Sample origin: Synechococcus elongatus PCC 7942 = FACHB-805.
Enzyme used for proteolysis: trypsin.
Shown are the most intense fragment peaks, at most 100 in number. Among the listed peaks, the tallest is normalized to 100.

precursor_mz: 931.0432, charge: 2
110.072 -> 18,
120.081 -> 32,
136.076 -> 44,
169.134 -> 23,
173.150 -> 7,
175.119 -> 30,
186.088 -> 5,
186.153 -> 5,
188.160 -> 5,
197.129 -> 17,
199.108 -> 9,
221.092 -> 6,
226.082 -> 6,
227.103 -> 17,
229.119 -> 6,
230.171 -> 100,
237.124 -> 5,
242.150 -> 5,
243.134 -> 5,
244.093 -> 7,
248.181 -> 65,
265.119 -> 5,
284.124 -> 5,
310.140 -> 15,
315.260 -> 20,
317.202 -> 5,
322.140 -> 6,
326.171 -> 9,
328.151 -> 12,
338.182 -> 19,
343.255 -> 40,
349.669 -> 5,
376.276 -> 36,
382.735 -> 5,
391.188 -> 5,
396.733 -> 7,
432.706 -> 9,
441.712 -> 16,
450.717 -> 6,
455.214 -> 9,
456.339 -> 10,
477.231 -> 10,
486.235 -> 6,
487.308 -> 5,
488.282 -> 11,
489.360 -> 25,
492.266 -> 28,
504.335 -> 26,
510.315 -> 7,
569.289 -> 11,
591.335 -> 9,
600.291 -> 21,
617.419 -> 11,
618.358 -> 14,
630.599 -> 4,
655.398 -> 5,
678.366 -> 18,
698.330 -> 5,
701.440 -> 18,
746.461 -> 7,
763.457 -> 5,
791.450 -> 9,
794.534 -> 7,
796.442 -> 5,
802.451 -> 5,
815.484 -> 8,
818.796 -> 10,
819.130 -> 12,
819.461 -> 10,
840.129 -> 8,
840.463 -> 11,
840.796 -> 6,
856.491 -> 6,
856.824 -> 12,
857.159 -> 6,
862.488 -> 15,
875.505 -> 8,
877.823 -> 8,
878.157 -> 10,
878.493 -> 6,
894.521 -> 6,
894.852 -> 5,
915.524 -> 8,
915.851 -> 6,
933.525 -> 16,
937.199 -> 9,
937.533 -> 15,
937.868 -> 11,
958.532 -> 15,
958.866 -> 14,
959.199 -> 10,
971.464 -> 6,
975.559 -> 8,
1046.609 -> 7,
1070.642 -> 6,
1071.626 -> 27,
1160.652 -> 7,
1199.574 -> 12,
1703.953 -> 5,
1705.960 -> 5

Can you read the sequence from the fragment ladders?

The precursor sits at m/z 931.0432 with charge 2+, so the neutral mass is 1860.072 Da.

y-ion series, C-terminus onward, starting at 19.018 (water plus a proton):
y1 376.276: +357.258 = K(+229.16)
y2 489.360: +113.084 = L/I
y4 701.440: +212.080 = a mass that would fit D + P
y5 815.484: +114.044 = N
y(n) 1070.642: +255.158 = a mass that would fit R + V
From the last y ion to the whole peptide (MH+): 790.44 = an open gap

b ions read from the N-terminal end; the starting point is a proton (1.007):
b2 492.266: +491.259 = a mass that would fit D + F, or M + M, after taking off the terminal +229.16
b3 591.335: +99.069 = V
b4 678.366: +87.031 = S
b5 791.450: +113.084 = L/I
b6 862.488: +71.038 = A
b7 933.525: +71.037 = A
b8 1046.609: +113.084 = L/I
b9 1160.652: +114.043 = N

The steps fix {491.259}VSLAALN{212.080}LK[TMT6plex], where a mass stands for residues that they leave open. L stands for leucine or isoleucine, which have the same mass.

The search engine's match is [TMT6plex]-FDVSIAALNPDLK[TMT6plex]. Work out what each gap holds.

[TMT6plex]-FD weighs 491.258, for the gap of 491.259.
PD weighs 212.080, for the gap of 212.080.
Whole peptide: calculated 1860.076 Da, measured 1860.072.

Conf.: 99%
Matched peaks: y1 376.276, y2 489.360, y4 701.440, y5 815.484, y8 1070.642, b2 492.266, b3 591.335, b4 678.366, b5 791.450, b6 862.488, b7 933.525, b8 1046.609, b9 1160.652, a5 763.457, Imm-F 120.081, intact tag 230.171